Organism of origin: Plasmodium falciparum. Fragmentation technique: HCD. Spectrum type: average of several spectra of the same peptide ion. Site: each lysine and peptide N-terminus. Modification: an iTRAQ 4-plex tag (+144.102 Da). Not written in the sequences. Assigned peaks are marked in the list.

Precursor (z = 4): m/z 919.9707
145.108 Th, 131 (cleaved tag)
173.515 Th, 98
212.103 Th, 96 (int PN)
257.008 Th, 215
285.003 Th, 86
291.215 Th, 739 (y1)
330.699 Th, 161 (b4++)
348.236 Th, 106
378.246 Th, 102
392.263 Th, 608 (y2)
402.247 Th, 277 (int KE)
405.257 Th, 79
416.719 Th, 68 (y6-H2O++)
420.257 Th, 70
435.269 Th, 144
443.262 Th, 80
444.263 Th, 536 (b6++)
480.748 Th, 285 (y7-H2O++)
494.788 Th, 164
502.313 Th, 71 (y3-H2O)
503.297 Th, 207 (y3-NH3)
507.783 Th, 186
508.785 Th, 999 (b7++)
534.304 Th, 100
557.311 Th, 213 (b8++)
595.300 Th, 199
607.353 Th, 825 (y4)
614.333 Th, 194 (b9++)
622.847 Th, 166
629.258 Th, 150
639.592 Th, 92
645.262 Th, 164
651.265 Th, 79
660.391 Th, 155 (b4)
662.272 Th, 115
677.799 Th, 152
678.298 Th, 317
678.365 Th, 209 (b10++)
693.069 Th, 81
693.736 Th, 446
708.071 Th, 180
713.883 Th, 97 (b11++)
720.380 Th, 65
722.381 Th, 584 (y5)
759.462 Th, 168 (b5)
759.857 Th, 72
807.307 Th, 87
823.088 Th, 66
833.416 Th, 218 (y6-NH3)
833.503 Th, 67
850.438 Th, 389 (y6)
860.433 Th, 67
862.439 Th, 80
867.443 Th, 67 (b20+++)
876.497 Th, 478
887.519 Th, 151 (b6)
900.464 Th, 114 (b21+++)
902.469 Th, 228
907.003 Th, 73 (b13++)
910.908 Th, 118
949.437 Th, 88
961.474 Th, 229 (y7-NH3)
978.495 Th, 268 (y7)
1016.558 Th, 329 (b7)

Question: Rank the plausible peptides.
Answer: GKGEVQEPNQANKETQNNSNVQQDSQTK
P(correct): 99%